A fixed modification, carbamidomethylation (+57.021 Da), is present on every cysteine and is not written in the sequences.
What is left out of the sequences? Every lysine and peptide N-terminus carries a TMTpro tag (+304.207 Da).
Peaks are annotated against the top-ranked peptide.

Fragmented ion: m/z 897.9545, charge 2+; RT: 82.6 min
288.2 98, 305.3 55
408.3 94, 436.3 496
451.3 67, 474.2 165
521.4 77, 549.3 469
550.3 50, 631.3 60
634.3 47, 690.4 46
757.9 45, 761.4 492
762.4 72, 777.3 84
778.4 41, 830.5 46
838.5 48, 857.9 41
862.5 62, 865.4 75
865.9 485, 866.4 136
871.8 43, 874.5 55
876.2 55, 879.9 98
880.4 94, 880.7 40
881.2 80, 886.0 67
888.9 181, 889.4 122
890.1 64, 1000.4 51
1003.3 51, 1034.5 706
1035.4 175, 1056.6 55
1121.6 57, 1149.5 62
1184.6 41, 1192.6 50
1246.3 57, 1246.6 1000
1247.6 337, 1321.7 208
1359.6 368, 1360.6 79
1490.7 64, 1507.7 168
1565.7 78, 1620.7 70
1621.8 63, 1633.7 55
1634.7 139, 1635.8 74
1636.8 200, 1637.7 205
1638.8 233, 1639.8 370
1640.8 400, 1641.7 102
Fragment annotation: y11 at 1246.6, y9 at 1034.5, b1 at 436.3, b4 or y7 at 761.4, b2 at 549.3, y12 at 1359.6, y11 13C at 1247.6, b9 at 1321.7, precursor-H2O++ at 888.9, y9 13C at 1035.4, b11 at 1507.7, y4 at 474.2, y2 at 288.2, a1 at 408.3, a2 at 521.4, b12 at 1620.7, b12 13C at 1621.8, y10 at 1149.5, b7 at 1121.6, y8 at 874.5, b2 13C at 550.3, b8 at 1192.6
Peptide call: MLPDCLSAEGELR
Match probability: 0.99
Modifications: only the fixed ones
Theoretical neutral mass: 1793.8976 Da
Mass error: -1.8 ppm
Matched intensity: 56%
Bond coverage: 10 of 12
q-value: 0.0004
Protein's organism: Homo sapiens
Order taken from the database: L6-S7, G10-E11

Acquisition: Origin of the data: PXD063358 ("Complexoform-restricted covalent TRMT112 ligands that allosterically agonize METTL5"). Source species: Homo sapiens. Sample conditions: strain: Ramos; material: cells; extract: streptavidin enrichment of probe-labelled proteins (protein-directed ABPP); method: TMT multiplex, MS3, Orbitrap; multiplexed conditions: DMSO or competitors FWG-1A, FWG-1B, FWG-2A, FWG-2B (50 µM, 3 h) followed by alkyne probes FWG-3A, FWG-3B, FWG-4A, FWG-4B (10 µM, 1 h); fraction: 05. The digestion used trypsin. MS2 fragmentation method: CID. Fragment m/z values are accurate only to about 0.5.